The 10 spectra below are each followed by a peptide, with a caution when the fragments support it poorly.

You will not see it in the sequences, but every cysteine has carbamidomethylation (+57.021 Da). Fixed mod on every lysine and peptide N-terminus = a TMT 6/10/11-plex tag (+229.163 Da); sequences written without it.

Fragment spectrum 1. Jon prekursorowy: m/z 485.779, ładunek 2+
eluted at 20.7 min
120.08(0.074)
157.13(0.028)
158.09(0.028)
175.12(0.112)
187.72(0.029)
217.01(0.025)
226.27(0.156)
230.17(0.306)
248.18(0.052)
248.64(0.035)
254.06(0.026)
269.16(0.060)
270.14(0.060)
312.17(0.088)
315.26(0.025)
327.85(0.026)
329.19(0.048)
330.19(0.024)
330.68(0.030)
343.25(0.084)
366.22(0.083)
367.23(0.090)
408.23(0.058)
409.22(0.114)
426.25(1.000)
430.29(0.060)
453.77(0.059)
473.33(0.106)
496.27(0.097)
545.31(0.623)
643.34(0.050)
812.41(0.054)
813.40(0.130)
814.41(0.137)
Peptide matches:
1. LSDPPGR (high)
Explained intensity: 64%
Organism: Homo sapiens
Precursor neutral mass: 969.543 Da
Ions assigned: 175.12 (y1); 329.19 (y3); 426.25 (y4); 343.25 (b1); 430.29 (b2); 545.31 (b3); 158.09 (y1-NH3); 312.17 (y3-NH3); 408.23 (y4-H2O); 409.22 (y4-NH3); 315.26 (a1); 230.17 (whole tag)

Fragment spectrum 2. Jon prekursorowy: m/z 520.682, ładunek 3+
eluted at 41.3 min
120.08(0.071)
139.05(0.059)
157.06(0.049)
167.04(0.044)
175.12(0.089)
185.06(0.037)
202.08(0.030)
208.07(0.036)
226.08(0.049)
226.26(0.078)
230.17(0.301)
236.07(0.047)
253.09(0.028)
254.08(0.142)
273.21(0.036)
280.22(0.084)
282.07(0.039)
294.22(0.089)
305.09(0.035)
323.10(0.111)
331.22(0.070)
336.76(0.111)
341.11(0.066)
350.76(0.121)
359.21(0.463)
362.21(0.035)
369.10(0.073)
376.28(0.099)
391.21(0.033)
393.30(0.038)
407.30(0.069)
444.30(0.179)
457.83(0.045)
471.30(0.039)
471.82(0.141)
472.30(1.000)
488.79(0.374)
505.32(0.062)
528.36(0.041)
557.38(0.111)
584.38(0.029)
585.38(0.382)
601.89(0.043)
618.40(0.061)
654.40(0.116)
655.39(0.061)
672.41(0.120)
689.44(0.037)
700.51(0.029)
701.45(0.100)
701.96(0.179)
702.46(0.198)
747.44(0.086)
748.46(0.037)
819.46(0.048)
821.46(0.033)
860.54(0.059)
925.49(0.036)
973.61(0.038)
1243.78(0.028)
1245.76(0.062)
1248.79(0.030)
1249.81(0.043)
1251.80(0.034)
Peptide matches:
1. KIIELEK (low)
2. KLLELEK (very low)
Precursor neutral mass: 1559.024 Da
Ions assigned under the best match: 376.28 (y1); 505.32 (y2); 618.40 (y3); 747.44 (y4); 860.54 (y5); 973.61 (y6); 294.22 (b1(2+)); 700.51 (b2); 350.76 (b2(2+)); 407.30 (b3(2+)); 471.82 (b4(2+)); 528.36 (b5(2+)); 584.38 (b6-NH3(2+)); 230.17 (whole tag)

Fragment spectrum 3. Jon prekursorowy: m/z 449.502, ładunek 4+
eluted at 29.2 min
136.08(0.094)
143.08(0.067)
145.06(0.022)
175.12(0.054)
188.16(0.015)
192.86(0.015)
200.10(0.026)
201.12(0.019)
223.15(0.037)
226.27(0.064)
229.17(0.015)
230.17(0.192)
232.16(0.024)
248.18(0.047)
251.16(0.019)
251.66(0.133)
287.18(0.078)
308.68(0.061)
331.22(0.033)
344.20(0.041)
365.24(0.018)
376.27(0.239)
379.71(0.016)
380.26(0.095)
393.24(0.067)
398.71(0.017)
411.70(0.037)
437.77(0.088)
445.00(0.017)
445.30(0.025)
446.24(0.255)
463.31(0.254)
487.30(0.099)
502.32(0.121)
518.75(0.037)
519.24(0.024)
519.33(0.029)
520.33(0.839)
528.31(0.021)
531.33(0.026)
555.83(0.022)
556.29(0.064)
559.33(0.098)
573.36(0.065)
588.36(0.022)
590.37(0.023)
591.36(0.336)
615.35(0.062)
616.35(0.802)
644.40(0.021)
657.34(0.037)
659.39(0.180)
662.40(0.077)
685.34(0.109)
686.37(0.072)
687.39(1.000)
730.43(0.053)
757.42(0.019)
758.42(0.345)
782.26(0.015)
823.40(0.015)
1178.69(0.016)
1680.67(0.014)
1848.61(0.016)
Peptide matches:
1. YYEHVDINKR (high)
Explained intensity: 15%
Organism: Homo sapiens
Precursor neutral mass: 1793.979 Da
Ions assigned: 175.12 (y1); 380.26 (y4(2+)); 437.77 (y5(2+)); 487.30 (y6(2+)); 555.83 (y7(2+)); 393.24 (b1); 556.29 (b2); 685.34 (b3); 411.70 (b4(2+)); 518.75 (b6(2+)); 365.24 (a1); 528.31 (a2); 657.34 (a3); 445.00 (p-H2O(4+)); 136.08 (immonium Y); 230.17 (whole tag)

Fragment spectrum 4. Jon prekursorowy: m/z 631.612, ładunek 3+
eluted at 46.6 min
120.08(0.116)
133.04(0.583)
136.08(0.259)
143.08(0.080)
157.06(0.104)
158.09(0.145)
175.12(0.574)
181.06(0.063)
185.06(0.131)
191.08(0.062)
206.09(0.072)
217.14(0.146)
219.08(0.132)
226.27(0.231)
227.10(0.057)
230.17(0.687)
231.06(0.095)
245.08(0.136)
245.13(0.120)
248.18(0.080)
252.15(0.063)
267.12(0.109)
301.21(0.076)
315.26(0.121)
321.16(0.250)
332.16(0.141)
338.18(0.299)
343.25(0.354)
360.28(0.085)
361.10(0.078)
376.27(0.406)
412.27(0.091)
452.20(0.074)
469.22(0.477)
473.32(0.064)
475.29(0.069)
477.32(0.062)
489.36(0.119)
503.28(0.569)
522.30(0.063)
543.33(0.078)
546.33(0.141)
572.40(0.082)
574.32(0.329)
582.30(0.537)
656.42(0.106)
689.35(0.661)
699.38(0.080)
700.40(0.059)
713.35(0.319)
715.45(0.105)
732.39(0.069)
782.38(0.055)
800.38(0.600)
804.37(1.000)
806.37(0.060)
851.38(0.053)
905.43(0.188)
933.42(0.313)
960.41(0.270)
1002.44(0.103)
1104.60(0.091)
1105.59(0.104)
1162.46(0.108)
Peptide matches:
1. LCADDECSMLMYR (very high)
Explained intensity: 74%
Organism: Homo sapiens
Precursor neutral mass: 1891.814 Da
Ions assigned: 175.12 (y1); 338.18 (y2); 469.22 (y3); 582.30 (y4); 713.35 (y5); 800.38 (y6); 960.41 (y7); 343.25 (b1); 503.28 (b2); 574.32 (b3); 689.35 (b4); 804.37 (b5); 933.42 (b6); 158.09 (y1-NH3); 321.16 (y2-NH3); 452.20 (y3-NH3); 1162.46 (b8-H2O); 315.26 (a1); 475.29 (a2); 546.33 (a3); 191.08 (SM-CO internal); 217.14 (ML-CO internal); 219.08 (SM internal); 231.06 (DD internal); 245.08 (DE internal); 245.13 (ML internal); 332.16 (SML internal); 133.04 (immonium C(cam)); 136.08 (immonium Y); 230.17 (whole tag)

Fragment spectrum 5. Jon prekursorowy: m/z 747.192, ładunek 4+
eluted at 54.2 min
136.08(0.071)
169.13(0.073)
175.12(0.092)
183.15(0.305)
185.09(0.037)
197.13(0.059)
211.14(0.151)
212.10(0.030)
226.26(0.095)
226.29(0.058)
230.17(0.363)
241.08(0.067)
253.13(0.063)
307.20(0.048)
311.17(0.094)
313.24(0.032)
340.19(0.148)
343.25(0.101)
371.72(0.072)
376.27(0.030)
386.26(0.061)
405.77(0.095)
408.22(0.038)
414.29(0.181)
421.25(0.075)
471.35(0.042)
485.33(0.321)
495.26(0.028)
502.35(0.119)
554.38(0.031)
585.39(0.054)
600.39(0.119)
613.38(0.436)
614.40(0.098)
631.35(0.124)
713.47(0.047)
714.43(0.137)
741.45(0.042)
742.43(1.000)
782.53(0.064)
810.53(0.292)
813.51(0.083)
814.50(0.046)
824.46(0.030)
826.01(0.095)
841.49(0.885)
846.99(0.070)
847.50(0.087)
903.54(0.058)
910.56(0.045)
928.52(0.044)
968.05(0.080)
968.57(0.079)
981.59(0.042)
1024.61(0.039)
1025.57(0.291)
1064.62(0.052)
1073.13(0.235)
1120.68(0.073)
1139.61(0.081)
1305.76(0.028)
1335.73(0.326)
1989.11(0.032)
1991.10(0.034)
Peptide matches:
1. IAAQEVPIEIKPVNPSPLSQLQR (very high)
Explained intensity: 82%
Organism: Homo sapiens
Precursor neutral mass: 2984.739 Da
Ions assigned: 175.12 (y1); 631.35 (y5); 421.25 (y7(2+)); 928.52 (y8); 1025.57 (y9); 1139.61 (y10); 1335.73 (y12); 846.99 (y13(2+)); 903.54 (y14(2+)); 968.05 (y15(2+)); 1024.61 (y16(2+)); 343.25 (b1); 414.29 (b2); 485.33 (b3); 613.38 (b4); 742.43 (b5); 841.49 (b6); 826.01 (b11(2+)); 1073.13 (b16(2+)); 824.46 (b6-NH3); 1064.62 (b16-NH3(2+)); 585.39 (a4); 714.43 (a5); 169.13 (VP-CO internal); 183.15 (PI-CO internal); 185.09 (PS internal); 197.13 (VP internal); 211.14 (PI internal); 212.10 (NP internal); 311.17 (PVN internal); 340.19 (PIE internal); 408.22 (PVNP internal); 471.35 (IK internal); 495.26 (PVNPS internal); 554.38 (KPV internal); 600.39 (EIK internal); 713.47 (IEIK internal); 810.53 (PIEIK internal); 230.17 (whole tag); 847.50 (y13(2+)+i)

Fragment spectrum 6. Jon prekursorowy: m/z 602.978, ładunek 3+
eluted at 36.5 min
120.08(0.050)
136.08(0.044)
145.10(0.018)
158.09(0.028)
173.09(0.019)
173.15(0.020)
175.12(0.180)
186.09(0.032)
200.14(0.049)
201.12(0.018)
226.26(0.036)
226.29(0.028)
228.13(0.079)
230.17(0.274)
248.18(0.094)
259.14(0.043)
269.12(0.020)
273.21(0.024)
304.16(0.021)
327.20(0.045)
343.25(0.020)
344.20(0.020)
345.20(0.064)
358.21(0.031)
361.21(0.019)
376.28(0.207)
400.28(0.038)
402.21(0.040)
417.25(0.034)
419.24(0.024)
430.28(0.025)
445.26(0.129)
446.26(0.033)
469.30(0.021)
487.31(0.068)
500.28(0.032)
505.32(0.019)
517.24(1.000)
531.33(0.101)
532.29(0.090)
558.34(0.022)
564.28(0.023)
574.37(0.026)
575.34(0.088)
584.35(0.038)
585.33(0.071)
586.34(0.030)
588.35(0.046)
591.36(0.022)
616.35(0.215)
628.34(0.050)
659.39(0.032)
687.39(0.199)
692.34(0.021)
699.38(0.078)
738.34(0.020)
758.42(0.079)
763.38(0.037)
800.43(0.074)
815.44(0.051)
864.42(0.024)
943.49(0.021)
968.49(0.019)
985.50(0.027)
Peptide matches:
1. GLSEAAGQTAQM[Oxidation]LER (very high)
Explained intensity: 37%
Organism: Homo sapiens
Precursor neutral mass: 1805.912 Da
Ions assigned: 175.12 (y1); 304.16 (y2); 417.25 (y3); 564.28 (y4); 692.34 (y5); 763.38 (y6); 864.42 (y7); 400.28 (b2); 487.31 (b3); 616.35 (b4); 687.39 (b5); 758.42 (b6); 815.44 (b7); 158.09 (y1-NH3); 500.28 (y4-CH4SO); 628.34 (y5-CH4SO); 699.38 (y6-CH4SO); 800.43 (y7-CH4SO); 985.50 (y9-CH4SO); 469.30 (b3-H2O); 588.35 (a4); 659.39 (a5); 230.17 (whole tag)

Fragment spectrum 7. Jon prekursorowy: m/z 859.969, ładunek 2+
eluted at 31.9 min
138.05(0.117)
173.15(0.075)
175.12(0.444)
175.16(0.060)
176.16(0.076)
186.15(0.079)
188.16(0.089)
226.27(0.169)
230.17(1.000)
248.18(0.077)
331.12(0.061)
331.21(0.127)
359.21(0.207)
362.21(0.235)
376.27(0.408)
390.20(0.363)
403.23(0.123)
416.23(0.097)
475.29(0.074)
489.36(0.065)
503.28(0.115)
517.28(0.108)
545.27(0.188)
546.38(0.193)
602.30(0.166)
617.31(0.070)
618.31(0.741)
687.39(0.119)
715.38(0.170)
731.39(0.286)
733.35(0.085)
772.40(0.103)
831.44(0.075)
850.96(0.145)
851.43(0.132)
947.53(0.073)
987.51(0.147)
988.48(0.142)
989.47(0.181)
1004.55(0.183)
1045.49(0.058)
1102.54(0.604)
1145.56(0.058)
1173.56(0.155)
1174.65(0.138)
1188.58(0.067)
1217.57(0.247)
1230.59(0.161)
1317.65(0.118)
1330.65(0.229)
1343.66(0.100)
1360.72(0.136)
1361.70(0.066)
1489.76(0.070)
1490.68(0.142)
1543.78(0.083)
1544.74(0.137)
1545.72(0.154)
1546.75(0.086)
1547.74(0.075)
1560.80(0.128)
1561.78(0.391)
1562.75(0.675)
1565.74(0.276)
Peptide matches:
1. EGEGLGSEGQGIK (very high)
Explained intensity: 36%
Organism: Homo sapiens
Precursor neutral mass: 1717.923 Da
Ions assigned: 376.27 (y1); 489.36 (y2); 546.38 (y3); 947.53 (y7); 1004.55 (y8); 1174.65 (y10); 1360.72 (y12); 359.21 (b1); 416.23 (b2); 545.27 (b3); 602.30 (b4); 715.38 (b5); 772.40 (b6); 988.48 (b8); 1045.49 (b9); 1173.56 (b10); 1230.59 (b11); 1343.66 (b12); 331.21 (a1); 517.28 (a3); 1145.56 (a10); 850.96 (p-H2O(2+)); 331.12 (GSEG internal); 230.17 (whole tag)

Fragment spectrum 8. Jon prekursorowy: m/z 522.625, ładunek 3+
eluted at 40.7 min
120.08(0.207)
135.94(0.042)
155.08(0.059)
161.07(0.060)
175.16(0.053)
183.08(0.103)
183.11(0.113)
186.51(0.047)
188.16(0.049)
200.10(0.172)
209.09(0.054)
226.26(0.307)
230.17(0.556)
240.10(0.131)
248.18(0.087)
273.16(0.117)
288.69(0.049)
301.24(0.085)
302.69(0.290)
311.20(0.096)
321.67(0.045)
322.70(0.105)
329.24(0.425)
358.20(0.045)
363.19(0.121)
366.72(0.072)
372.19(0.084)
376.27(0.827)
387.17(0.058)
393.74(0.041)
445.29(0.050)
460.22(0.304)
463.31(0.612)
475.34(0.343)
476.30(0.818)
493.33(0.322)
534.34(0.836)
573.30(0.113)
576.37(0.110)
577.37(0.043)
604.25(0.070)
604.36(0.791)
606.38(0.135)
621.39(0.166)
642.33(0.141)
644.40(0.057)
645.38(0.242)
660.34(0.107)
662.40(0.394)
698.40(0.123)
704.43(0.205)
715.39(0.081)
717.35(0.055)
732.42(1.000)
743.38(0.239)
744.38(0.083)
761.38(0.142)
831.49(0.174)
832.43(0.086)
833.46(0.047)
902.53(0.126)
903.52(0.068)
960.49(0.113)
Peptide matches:
1. DDISTAAGMVK (very high)
Explained intensity: 26%
Organism: Homo sapiens
Precursor neutral mass: 1564.853 Da
Ions assigned: 376.27 (y1); 475.34 (y2); 606.38 (y3); 460.22 (b2); 573.30 (b3); 660.34 (b4); 761.38 (b5); 832.43 (b6); 960.49 (b8); 642.33 (b4-H2O); 743.38 (b5-H2O); 200.10 (AAG internal); 230.17 (whole tag)

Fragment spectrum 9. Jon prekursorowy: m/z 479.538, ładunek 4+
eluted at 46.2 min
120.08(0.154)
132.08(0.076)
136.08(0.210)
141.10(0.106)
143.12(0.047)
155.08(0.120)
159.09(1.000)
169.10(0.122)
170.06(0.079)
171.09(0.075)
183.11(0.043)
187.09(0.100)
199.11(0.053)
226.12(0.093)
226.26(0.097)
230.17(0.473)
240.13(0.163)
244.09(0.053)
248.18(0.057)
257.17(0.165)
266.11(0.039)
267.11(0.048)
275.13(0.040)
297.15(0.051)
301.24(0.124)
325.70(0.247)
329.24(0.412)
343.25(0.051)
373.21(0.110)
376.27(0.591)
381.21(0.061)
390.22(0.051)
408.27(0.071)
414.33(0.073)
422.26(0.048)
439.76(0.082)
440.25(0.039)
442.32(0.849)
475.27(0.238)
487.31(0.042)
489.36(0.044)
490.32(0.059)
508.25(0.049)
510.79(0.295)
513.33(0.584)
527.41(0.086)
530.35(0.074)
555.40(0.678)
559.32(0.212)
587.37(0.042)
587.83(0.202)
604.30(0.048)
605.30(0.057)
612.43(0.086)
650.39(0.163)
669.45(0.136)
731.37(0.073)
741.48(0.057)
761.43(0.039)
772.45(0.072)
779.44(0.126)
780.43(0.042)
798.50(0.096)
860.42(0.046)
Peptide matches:
1. VLLWGPAAVEHHK (very high)
Explained intensity: 79%
Organism: Homo sapiens
Precursor neutral mass: 1914.123 Da
Ions assigned: 376.27 (y1); 513.33 (y2); 257.17 (y2(2+)); 650.39 (y3); 325.70 (y3(2+)); 779.44 (y4); 390.22 (y4(2+)); 439.76 (y5(2+)); 475.27 (y6(2+)); 510.79 (y7(2+)); 559.32 (y8(2+)); 373.21 (y8(3+)); 587.83 (y9(2+)); 329.24 (b1); 442.32 (b2); 555.40 (b3); 741.48 (b4); 798.50 (b5); 761.43 (y4-H2O); 381.21 (y4-H2O(2+)); 301.24 (a1); 414.33 (a2); 527.41 (a3); 141.10 (PA-CO internal); 155.08 (GP internal); 169.10 (PA internal); 226.12 (GPA internal); 240.13 (PAA internal); 267.11 (EH internal); 275.13 (HH internal); 297.15 (GPAA internal); 605.30 (PAAVEH internal); 159.09 (immonium W); 230.17 (whole tag)

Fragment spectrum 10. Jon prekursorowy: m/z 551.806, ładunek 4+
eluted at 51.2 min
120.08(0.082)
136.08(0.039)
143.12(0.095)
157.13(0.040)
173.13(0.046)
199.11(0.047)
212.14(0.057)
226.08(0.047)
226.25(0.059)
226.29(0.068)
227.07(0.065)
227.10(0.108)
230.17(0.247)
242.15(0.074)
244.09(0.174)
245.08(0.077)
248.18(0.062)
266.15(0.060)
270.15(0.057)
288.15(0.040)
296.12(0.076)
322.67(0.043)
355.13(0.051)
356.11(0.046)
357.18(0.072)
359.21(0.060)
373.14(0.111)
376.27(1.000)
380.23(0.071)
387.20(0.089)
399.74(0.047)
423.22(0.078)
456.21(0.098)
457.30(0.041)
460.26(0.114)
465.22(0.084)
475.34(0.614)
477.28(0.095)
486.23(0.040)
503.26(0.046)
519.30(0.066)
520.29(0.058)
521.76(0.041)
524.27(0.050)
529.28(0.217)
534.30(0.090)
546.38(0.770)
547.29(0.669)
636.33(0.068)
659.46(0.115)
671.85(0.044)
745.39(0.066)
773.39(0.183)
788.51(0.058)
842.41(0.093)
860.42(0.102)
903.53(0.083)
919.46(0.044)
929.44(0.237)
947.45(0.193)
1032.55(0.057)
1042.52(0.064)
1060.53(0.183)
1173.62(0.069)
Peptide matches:
1. ETSPESSLIQDEIAVK (very high)
Explained intensity: 76%
Organism: Homo sapiens
Precursor neutral mass: 2203.195 Da
Ions assigned: 376.27 (y1); 475.34 (y2); 546.38 (y3); 659.46 (y4); 788.51 (y5); 903.53 (y6); 359.21 (b1); 460.26 (b2); 547.29 (b3); 773.39 (b5); 860.42 (b6); 947.45 (b7); 1060.53 (b8); 1173.62 (b9); 529.28 (b3-H2O); 842.41 (b6-H2O); 929.44 (b7-H2O); 1042.52 (b8-H2O); 519.30 (a3); 745.39 (a5); 919.46 (a7); 199.11 (PE-CO internal); 227.07 (DE-H2O internal); 227.10 (PE internal); 242.15 (IQ internal); 244.09 (QD internal); 245.08 (DE internal); 270.15 (SSL-H2O internal); 288.15 (SSL internal); 355.13 (QDE-H2O internal); 357.18 (IQD internal); 373.14 (QDE internal); 230.17 (whole tag)

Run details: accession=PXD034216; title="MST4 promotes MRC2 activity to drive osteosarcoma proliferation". The sample derives from Homo sapiens. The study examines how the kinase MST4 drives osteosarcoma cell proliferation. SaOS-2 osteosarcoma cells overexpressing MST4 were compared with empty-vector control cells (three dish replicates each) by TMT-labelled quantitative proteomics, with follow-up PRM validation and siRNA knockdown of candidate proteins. Protease used: trypsin. The fragmentation method was HCD, and the measurements were made on Orbitrap Fusion.